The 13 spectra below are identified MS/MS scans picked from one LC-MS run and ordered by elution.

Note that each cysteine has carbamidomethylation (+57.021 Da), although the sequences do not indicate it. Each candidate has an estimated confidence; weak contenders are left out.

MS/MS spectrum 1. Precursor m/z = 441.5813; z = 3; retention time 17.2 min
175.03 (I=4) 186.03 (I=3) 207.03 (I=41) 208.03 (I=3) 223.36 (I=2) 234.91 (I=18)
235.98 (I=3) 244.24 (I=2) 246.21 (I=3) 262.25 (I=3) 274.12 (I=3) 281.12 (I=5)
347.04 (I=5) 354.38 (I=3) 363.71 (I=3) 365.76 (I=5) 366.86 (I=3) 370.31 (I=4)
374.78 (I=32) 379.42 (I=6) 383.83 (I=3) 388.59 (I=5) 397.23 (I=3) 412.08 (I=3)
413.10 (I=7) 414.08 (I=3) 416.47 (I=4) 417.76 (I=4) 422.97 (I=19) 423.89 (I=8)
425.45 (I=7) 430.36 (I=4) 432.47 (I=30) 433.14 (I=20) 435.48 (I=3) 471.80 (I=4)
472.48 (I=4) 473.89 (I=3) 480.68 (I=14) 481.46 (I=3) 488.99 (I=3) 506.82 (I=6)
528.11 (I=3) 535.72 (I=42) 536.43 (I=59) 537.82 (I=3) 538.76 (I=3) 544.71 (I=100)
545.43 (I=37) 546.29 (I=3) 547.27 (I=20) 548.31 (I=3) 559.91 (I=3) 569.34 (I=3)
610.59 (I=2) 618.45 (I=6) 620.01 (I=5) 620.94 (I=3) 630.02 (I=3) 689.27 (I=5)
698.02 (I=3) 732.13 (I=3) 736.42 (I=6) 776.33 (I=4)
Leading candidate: SFQEKGVTVVTK (prob. 99%)
Matched intensity: 33%
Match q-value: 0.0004
Organism: Trichococcus patagoniensis
Peak annotations:
y3 347.04
y5 547.27
y9^2 480.68
y10^2 544.71
b2 234.91
b7 776.33
a2 207.03
y5 isotope 548.31

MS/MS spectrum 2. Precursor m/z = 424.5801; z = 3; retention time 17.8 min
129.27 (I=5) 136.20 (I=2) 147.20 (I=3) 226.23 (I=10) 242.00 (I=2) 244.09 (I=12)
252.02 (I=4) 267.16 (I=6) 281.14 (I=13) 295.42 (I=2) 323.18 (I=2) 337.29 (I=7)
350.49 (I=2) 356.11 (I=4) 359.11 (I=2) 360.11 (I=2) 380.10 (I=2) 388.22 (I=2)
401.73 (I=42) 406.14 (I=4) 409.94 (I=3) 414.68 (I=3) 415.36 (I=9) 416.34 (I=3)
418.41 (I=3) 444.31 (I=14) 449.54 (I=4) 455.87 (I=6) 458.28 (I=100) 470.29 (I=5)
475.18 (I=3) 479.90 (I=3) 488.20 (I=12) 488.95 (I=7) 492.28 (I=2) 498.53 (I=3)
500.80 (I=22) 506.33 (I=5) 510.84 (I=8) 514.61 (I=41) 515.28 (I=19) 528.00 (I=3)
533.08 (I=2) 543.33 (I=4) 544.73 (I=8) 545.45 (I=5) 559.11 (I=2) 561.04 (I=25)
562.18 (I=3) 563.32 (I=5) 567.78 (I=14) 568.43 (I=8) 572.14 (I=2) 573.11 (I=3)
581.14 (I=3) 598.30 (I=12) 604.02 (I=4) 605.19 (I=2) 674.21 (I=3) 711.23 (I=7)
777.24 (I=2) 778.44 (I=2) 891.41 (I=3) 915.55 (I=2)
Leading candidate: HNATHIQIIPK (prob. 99%)
Matched intensity: 58%
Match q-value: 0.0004
Organism: Trichococcus patagoniensis
Peak annotations:
y2 244.09
y4 470.29
y5 598.30
y6 711.23
y6^2 356.11
y8^2 475.18
y9^2 510.84
y10^2 567.78
b2 252.02
b5 561.04
b5^2 281.14
b6 674.21
b7^2 401.73
b8 915.55
b8^2 458.28
b9^2 514.61
b10^2 563.32
b4-H2O 406.14
b5 isotope 562.18

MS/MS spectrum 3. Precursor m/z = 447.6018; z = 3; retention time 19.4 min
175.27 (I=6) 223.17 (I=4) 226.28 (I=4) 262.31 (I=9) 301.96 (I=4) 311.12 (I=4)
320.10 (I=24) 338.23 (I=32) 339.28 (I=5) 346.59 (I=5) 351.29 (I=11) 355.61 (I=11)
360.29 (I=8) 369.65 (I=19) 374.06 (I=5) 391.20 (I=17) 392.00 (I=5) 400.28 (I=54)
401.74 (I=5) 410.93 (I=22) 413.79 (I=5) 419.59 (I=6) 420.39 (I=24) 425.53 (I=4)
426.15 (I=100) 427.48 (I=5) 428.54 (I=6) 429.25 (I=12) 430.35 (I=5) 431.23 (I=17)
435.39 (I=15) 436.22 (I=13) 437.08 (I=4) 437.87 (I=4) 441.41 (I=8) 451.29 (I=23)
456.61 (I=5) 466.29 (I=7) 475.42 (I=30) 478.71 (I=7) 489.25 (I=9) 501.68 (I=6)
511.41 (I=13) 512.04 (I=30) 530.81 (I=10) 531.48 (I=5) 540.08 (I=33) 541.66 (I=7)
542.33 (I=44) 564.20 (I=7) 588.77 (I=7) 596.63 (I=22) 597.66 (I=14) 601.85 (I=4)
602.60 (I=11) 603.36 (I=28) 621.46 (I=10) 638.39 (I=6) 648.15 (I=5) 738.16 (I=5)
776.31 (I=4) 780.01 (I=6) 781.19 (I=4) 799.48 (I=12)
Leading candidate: KAAGTLPVNGTALK (prob. 99%)
Matched intensity: 24%
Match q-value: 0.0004
Organism: Trichococcus patagoniensis
Peak annotations:
y5 489.25
y6 603.36
y8 799.48
y8^2 400.28
b5 429.25
b6 542.33
b7^2 320.10
b8^2 369.65

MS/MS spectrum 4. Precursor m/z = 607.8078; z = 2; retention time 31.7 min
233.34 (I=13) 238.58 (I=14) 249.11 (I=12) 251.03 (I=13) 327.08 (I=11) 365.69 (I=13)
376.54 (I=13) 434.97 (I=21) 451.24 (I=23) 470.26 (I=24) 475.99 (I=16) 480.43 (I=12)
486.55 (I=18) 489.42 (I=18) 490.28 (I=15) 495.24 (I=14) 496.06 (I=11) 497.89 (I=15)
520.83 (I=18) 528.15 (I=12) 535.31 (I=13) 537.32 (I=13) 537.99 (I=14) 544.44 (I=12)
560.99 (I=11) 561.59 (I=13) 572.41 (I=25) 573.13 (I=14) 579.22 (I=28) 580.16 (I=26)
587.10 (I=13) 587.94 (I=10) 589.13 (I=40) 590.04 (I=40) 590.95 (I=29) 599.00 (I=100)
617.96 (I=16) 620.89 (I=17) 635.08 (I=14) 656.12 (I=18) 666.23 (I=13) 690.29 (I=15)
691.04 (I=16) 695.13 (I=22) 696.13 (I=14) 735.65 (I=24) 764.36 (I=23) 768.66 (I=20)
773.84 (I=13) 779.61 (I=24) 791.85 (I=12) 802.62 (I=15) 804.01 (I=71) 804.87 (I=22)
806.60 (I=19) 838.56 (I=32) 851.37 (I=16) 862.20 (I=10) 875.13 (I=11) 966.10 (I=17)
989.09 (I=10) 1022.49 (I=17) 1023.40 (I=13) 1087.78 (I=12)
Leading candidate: FTDTDIAYLR (prob. 90%)
Matched intensity: 17%
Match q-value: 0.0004
Organism: Trichococcus patagoniensis
Peak annotations:
y3 451.24
y7 851.37
b2 249.11
b7 764.36
b9-H2O 1022.49
p-H2O^2 599.00
b9-H2O isotope 1023.40

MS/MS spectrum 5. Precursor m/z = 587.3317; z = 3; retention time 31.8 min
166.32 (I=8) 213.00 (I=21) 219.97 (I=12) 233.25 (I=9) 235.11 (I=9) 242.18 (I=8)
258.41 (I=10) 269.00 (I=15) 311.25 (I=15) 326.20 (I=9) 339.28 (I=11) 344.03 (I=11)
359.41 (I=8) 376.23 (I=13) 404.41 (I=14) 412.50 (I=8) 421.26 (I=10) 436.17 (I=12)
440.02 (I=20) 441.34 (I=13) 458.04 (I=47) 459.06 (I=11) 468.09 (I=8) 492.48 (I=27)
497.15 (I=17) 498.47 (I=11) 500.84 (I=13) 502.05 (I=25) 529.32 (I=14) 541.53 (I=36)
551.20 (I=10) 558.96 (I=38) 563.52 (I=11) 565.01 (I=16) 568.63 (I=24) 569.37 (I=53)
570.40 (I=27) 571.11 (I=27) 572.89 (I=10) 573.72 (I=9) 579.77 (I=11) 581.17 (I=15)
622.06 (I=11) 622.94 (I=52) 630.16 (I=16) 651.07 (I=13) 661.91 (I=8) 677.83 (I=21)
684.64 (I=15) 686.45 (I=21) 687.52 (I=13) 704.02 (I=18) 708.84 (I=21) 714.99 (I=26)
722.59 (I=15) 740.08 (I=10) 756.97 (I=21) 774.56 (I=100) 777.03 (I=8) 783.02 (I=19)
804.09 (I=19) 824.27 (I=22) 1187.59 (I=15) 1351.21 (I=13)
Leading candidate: IVIMKDGFVQQIGSPK (prob. 90%)
Matched intensity: 24%
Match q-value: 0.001
Organism: Trichococcus patagoniensis
Peak annotations:
y3^2 166.32
y5 500.84
y14^2 774.56
b2 213.00
b11^2 630.16
b12^2 686.45
b13^2 714.99
y9^2 or b9^2 502.05
b7-NH3 or y7-NH3 740.08
y7 or b7 756.97
p-H2O^3 581.17

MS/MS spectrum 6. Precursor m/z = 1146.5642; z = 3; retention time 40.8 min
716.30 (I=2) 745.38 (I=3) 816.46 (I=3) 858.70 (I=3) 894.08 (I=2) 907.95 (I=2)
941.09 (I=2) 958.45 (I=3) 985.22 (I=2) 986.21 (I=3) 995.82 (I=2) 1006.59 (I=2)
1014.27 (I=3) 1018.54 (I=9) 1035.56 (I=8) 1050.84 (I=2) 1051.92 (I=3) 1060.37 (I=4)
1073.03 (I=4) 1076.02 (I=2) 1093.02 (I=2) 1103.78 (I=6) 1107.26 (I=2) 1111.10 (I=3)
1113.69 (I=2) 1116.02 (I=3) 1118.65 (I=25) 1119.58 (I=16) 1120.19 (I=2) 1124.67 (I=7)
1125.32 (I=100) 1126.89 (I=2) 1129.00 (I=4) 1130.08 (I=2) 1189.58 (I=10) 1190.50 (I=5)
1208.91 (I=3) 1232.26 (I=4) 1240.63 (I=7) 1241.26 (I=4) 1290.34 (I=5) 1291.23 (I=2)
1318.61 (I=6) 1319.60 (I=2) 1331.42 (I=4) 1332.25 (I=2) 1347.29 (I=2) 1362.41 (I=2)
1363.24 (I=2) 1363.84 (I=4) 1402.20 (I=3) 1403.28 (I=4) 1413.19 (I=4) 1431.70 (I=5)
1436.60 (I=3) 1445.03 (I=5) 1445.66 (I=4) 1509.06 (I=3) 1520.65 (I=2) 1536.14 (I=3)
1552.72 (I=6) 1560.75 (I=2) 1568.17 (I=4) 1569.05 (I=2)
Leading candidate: GYLSQYM[+15.9949]VTNNDKM[+15.9949]EAELEAPYILITDRK (prob. 99%)
Matched intensity: 61%
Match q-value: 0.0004
Organism: Trichococcus patagoniensis
Peak annotations:
y6 745.38
y9 1118.65
y10 1189.58
y11 1318.61
y12 1431.70
y13 1560.75
y14^2 816.46
y17^2 1018.54
y21^2 1240.63
y26^2 1552.72
b8 958.45
b18^2 1060.37
b19^2 1125.32
b21^2 1208.91
b27^2 1568.17
y9 isotope 1119.58
y10 isotope 1190.50
y11 isotope 1319.60

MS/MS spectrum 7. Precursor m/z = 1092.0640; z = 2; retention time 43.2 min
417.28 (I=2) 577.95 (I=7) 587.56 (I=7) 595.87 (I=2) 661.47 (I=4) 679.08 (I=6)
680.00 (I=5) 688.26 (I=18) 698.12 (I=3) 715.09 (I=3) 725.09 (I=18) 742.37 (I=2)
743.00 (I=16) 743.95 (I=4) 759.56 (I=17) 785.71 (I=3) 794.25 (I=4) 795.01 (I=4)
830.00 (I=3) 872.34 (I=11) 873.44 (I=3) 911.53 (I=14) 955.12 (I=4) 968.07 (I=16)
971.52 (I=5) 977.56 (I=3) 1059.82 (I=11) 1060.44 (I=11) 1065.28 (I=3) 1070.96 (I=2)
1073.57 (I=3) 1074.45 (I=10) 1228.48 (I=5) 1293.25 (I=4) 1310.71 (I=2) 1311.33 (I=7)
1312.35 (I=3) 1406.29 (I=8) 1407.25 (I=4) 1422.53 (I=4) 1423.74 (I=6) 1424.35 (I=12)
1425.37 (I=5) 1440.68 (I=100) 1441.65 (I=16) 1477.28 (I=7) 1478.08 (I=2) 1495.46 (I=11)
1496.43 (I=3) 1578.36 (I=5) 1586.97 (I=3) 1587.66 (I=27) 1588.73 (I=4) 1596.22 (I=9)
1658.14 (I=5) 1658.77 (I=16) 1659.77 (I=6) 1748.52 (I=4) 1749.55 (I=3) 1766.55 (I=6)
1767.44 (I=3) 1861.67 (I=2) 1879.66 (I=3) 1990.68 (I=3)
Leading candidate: FTLYAM[+15.9949]PDQEVLATGIIER (prob. 99%)
Matched intensity: 73%
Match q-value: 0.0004
Organism: Trichococcus patagoniensis
Peak annotations:
y3 417.28
y6 688.26
y7 759.56
y8 872.34
y9 971.52
y11 1228.48
y13 1440.68
y14 1587.66
y14^2 794.25
y15 1658.77
y15^2 830.00
y16^2 911.53
y17^2 968.07
b6 743.00
b8 955.12
b11 1311.33
b12 1424.35
b13 1495.46
b16 1766.55
b17 1879.66
y7-NH3 742.37
y13-H2O 1422.53
y13-NH3 1423.74
b6-H2O 725.09
b9-H2O 1065.28
b17-H2O 1861.67
a6 715.09
b6 isotope 743.95
y8 isotope 873.44
b11 isotope 1312.35
b12 isotope 1425.37
y13 isotope 1441.65
b13 isotope 1496.43
y14 isotope 1588.73
y15 isotope 1659.77
b16 isotope 1767.44

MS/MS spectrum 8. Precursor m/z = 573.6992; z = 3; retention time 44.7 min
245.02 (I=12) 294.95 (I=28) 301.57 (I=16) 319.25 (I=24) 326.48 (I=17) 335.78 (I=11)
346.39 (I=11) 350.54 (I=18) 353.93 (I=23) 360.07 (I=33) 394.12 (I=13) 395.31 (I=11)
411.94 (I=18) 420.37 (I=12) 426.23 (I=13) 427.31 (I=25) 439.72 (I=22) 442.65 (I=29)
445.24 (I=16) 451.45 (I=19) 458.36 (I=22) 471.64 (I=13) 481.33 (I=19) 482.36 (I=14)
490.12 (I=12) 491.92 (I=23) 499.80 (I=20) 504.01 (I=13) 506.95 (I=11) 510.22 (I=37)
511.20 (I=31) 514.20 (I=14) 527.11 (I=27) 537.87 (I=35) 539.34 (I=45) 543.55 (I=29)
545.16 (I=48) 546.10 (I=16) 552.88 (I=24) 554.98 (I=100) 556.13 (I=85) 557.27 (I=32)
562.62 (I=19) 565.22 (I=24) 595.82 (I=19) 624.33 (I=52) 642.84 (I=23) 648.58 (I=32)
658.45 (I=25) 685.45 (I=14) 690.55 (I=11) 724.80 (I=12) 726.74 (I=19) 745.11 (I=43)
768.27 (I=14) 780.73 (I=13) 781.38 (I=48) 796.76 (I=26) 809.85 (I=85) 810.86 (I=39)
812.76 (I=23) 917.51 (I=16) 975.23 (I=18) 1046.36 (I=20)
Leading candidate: LGKLVLPTPDLLVNVK (prob. 90%)
Matched intensity: 9%
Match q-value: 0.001
Organism: Trichococcus patagoniensis
Peak annotations:
y3 360.07
y6 685.45
y9^2 499.80
b6 624.33
b4-H2O 394.12
b8^2 or b4 411.94

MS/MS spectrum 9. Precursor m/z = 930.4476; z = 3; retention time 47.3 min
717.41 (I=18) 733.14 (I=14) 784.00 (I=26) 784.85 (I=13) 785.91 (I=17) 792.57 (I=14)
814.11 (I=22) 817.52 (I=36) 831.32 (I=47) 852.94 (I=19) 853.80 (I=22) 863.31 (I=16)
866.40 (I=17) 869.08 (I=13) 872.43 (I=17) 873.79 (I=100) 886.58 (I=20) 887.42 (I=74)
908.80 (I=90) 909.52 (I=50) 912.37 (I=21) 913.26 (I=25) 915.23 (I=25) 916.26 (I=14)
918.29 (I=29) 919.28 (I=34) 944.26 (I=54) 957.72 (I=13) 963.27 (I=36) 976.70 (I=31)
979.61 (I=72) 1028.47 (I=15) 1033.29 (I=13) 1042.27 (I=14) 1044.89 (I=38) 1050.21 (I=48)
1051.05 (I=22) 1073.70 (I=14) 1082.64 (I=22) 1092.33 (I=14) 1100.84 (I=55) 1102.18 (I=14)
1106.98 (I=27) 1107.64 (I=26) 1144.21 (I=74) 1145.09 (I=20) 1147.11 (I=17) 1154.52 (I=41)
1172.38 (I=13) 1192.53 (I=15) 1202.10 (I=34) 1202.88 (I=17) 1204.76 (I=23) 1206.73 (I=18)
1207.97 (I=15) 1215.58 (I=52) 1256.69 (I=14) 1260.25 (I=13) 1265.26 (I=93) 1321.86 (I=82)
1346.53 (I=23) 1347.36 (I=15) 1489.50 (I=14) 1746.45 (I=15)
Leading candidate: MLDPEFWNNAEAAQEVINQSNQLK (prob. 99%)
Matched intensity: 36%
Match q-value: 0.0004
Organism: Trichococcus patagoniensis
Peak annotations:
y6 717.41
y7 831.32
y8 944.26
y10 1172.38
y21^2 1215.58
b6 733.14
b7 919.28
b8 1033.29
b13 1489.50
b15^2 873.79
b19^2 1100.84
b20^2 1144.21
b22^2 1265.26
b23^2 1321.86
b21-H2O^2 1192.53
b22-H2O^2 1256.69

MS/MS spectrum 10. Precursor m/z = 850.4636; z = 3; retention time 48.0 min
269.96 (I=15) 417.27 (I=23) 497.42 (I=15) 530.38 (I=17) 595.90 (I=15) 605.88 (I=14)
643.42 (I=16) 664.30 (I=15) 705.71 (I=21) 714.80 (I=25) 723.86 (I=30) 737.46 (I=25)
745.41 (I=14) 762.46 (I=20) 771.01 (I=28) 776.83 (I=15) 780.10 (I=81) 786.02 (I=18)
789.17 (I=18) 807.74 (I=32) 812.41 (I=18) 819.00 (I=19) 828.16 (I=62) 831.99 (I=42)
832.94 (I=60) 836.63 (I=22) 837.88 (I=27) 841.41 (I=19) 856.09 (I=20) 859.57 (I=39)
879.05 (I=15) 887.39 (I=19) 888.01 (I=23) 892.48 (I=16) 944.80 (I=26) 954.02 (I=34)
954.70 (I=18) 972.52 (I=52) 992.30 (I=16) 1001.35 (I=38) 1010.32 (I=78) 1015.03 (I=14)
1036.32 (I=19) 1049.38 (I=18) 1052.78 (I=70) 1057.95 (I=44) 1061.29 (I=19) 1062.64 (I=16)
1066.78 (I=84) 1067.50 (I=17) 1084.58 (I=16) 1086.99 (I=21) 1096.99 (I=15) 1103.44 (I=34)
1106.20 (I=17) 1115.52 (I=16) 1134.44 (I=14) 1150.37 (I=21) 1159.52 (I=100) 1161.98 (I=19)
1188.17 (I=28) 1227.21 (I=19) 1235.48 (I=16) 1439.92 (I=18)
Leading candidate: LIGVTGTNGKTTTTTMITDLLNAGR (prob. 90%)
Matched intensity: 29%
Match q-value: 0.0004
Organism: Trichococcus patagoniensis
Peak annotations:
y4 417.27
y5 530.38
y6 643.42
y8 859.57
y9 972.52
y10 1103.44
y23^2 1161.98
b15^2 723.86
b19^2 954.02
b20^2 1010.32
b21^2 1067.50
b23^2 1159.52
b24^2 1188.17
y8-H2O 841.41

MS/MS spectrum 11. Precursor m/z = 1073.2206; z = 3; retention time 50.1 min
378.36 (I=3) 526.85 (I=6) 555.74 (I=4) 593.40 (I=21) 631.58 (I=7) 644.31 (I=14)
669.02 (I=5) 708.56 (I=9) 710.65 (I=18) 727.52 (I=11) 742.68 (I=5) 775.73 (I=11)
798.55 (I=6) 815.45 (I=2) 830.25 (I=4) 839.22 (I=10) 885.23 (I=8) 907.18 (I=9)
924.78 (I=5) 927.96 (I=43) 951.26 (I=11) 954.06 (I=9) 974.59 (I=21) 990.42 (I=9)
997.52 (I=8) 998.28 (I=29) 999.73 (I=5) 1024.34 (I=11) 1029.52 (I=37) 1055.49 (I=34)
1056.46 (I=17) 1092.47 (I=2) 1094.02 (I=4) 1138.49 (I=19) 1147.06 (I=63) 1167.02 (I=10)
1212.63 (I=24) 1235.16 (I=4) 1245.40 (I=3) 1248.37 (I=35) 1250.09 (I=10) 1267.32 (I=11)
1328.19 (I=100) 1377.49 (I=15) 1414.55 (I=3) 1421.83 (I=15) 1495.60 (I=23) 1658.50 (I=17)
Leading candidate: GGFTTVCAMPNLNPVPDTADKFAAIQQLIK (prob. 90%)
Matched intensity: 46%
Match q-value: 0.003
Organism: Trichococcus patagoniensis
Peak annotations:
y6 742.68
y15^2 830.25
y21^2 1147.06
y22^2 1212.63
y23^2 1248.37
y24^2 1328.19
y25^2 1377.49
b21^2 1094.02
y17^2 or b18-H2O^2 927.96
y28-H2O^3 or b20^2 1029.52
y21-H2O^2 or y21-NH3^2 1138.49

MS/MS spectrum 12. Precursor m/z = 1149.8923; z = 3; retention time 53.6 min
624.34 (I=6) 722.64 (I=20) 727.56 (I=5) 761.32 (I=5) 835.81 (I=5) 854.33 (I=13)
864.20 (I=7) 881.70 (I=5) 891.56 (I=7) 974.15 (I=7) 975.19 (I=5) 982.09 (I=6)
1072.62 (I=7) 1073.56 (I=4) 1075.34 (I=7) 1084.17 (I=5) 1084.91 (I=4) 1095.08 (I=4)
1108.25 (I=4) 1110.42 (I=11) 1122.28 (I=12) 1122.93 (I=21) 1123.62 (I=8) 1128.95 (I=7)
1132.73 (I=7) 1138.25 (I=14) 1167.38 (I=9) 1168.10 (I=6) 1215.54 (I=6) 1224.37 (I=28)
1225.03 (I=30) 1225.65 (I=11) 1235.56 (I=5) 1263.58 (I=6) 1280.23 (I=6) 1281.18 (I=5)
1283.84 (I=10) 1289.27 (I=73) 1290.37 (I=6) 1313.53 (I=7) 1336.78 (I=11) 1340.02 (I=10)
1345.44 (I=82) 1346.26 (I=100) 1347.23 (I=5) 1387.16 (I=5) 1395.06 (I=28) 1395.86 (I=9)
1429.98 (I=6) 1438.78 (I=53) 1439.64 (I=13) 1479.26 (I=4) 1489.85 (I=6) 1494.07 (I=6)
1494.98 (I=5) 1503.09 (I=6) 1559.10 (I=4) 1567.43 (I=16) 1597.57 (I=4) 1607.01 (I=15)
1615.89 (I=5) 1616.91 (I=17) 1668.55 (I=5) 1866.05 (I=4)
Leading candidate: QSVEQSVLENNSADLAELAETM[+15.9949]HALGFLSEAK (prob. 99%)
Matched intensity: 47%
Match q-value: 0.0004
Organism: Trichococcus patagoniensis
Peak annotations:
y10 1072.62
y18^2 974.15
y21^2 1110.42
y22^2 1167.38
y23^2 1225.03
y24^2 1289.27
y25^2 1345.44
y26^2 1395.06
y27^2 1438.78
y29^2 1567.43
y30^2 1616.91
y25-H2O^2 1336.78
b24-H2O^2 1283.84
b25-H2O^2 1340.02
b30-H2O^2 1607.01
b8-NH3 or y24-NH3^3 854.33
y10 isotope 1073.56

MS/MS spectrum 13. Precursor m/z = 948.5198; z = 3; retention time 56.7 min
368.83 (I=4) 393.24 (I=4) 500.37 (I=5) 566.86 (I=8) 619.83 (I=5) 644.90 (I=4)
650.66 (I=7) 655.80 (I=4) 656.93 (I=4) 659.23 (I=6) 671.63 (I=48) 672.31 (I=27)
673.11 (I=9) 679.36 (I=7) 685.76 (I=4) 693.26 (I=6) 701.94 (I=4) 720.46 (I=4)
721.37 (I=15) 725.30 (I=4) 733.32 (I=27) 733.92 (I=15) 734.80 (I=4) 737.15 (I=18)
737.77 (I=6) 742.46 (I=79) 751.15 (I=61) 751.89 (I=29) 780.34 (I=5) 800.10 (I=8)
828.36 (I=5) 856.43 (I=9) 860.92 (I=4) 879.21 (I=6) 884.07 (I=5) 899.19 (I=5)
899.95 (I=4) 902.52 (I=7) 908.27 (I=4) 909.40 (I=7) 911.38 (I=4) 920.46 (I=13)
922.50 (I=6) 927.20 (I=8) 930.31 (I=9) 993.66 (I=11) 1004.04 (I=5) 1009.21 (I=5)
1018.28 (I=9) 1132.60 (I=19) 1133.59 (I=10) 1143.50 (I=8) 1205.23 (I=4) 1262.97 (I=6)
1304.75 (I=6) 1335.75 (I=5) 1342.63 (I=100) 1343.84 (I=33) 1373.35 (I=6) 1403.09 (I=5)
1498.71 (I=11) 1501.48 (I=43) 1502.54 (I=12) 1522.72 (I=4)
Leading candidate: GTGKWTSQSALDLGVPLPLITESVFAR (prob. 90%)
Matched intensity: 56%
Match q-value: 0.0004
Organism: Trichococcus patagoniensis
Peak annotations:
y3 393.24
y8 922.50
y10 1132.60
y10^2 566.86
y12 1342.63
y12^2 671.63
y13^2 721.37
y14 1498.71
y17^2 920.46
b14^2 701.94
b15 1501.48
b15^2 751.15
b16^2 800.10
b17^2 856.43
b20^2 1018.28
b8-H2O 828.36
b15-H2O^2 742.46
y10 isotope 1133.59
b15 isotope 1502.54

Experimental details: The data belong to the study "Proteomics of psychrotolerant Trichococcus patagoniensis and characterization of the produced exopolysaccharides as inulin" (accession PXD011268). The sample was sourced from Trichococcus patagoniensis. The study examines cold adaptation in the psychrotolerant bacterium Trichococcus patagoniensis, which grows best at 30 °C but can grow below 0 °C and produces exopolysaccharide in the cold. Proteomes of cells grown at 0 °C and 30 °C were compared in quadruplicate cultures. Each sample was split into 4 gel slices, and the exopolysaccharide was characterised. Recorded for this sample: strain: DSM 18806T; material: cells; treatment: growth at 30 °C; extract: French press lysate, in-gel tryptic digest; fraction: gel slice b. The protease here was trypsin. Spectra were acquired by CID fragmentation; the instrument was LTQ Orbitrap. The fragment scans are low resolution (about ±0.5 m/z).